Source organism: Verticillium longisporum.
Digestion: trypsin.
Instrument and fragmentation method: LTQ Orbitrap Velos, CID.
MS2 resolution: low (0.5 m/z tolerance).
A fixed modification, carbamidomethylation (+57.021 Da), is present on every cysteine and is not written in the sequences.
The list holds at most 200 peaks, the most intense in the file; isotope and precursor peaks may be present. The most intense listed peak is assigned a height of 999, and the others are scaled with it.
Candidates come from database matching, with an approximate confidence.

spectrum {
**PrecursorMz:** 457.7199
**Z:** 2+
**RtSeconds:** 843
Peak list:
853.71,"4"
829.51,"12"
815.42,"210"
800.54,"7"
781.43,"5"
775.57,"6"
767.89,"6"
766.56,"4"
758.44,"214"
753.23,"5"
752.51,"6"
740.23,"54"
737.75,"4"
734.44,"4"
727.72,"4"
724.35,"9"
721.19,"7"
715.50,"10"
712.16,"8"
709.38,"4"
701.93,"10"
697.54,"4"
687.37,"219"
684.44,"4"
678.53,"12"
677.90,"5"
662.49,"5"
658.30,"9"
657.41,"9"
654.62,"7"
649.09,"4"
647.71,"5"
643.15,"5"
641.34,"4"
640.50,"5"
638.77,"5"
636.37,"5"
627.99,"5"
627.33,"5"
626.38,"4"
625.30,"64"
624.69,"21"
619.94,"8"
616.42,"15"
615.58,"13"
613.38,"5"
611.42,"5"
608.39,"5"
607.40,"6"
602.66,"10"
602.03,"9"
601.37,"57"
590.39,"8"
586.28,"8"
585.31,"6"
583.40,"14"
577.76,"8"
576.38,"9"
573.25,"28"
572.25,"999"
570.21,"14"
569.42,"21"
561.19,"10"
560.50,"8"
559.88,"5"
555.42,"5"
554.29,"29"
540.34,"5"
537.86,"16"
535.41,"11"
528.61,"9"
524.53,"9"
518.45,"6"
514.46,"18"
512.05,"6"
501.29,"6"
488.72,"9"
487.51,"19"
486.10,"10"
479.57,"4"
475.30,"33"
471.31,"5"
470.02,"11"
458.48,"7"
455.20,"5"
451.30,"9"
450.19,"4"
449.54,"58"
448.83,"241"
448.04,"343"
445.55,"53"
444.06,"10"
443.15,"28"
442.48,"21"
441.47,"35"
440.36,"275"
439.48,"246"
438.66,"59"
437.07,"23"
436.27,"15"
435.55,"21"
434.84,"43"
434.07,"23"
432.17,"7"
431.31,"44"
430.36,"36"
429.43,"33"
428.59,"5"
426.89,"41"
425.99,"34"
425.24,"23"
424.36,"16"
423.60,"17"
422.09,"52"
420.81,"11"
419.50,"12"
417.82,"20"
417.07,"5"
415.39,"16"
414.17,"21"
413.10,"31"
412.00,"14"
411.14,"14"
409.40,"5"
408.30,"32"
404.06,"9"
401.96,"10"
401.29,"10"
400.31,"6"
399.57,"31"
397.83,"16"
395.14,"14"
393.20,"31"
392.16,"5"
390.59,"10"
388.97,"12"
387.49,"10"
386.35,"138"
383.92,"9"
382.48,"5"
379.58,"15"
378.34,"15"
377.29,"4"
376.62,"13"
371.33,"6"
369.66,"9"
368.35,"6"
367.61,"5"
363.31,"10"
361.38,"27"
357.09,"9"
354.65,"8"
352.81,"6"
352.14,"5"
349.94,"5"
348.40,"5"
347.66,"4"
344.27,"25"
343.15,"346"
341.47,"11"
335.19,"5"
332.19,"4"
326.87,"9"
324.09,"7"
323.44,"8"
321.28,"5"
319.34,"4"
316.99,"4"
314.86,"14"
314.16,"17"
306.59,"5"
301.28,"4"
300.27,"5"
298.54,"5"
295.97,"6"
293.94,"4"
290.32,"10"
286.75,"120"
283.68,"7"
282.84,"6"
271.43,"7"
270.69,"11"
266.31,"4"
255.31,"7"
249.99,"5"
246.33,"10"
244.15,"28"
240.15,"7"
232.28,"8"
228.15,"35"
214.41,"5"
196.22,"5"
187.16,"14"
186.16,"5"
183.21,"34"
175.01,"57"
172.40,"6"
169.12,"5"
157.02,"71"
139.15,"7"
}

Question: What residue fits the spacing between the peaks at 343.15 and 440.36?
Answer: The residue mass of proline (P) is 97.05, which matches the gap of 97.21.

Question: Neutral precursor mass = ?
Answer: Subtract 1.00728 from the m/z and multiply the result by 2: 913.425 Da.

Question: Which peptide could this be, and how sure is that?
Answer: VGADPNADR
Assignment confidence: 99%
Other candidates: none found

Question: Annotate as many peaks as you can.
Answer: y1 (175.01), b3 (228.15), y5^2 (286.75), b4 (343.15), b5 (440.36), b5 13C (441.47), y4 (475.30), y5 (572.25), y5 13C (573.25), b7 (625.30), b7 13C (626.38), y6 (687.37), y7 (758.44), y8 (815.42)

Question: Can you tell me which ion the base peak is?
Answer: At m/z 572.25: y5, corresponding to the last 5 residues (PNADR), charge 1+.